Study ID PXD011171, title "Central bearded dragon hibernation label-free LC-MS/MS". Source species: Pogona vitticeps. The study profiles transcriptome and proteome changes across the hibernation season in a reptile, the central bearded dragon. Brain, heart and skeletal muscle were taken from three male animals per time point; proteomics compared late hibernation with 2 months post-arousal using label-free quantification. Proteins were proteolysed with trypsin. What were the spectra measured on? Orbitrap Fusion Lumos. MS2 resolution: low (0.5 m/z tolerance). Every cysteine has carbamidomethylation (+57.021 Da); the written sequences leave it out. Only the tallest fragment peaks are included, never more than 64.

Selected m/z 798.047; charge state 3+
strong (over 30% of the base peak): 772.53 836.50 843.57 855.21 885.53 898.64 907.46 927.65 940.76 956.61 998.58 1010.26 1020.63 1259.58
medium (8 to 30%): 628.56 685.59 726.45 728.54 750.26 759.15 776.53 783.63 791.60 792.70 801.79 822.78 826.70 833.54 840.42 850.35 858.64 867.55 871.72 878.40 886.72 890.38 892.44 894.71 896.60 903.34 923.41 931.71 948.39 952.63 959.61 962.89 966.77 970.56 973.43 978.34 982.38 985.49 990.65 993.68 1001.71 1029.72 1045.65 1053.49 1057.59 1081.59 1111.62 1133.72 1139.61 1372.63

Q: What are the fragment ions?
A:
| m/z | ion |
|---|---|
| 836.50 | y7 |
| 907.46 | y8 |
| 1020.63 | y9 |
| 1133.72 | y10 |
| 726.45 | y13^2+ |
| 1259.58 | b11 |
| 1372.63 | b12 |
| 822.78 | b15^2+ |
| 1045.65 | b19^2+ |
| 923.41 | b8-H2O |

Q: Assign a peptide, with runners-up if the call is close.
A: ITCPPEKDSCAIIASEM(+15.99)LGQR, probability 0.95

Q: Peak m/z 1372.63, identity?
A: The ion observed at m/z 1372.63 is b12. It represents the first 12 residues (ITCPPEKDSCAI), charge 1+.

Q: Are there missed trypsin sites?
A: 1 left uncut: after K7.

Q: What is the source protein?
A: Phospholipase A2 inhibitor and Ly6/PLAUR domain-containing protein-like (LOC110089624, A0A6J0VCU1), residues 42 to 62.